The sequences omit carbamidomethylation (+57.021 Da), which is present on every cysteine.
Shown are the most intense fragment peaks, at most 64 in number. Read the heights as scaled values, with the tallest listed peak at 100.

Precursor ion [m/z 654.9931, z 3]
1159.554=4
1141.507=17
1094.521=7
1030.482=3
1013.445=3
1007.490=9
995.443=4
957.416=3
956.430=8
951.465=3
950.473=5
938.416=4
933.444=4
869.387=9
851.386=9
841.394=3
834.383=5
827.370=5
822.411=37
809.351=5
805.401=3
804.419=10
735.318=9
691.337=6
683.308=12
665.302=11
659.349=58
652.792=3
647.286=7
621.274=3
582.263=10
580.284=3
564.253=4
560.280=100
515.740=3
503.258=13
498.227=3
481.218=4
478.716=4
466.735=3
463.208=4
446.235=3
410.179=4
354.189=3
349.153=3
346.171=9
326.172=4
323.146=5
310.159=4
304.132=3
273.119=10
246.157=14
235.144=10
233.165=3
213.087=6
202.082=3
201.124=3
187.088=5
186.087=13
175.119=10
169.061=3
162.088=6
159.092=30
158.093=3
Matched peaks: none
Best match: unassigned

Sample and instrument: Sample conditions: organism: Plasmodium falciparum; strain: NF54; extract: streptavidin pull-down of biotinylated proteins; method: nanoLC-MS/MS Orbitrap Exploris 480 DDA positive mode. enzyme=trypsin. Precursors were fragmented using HCD.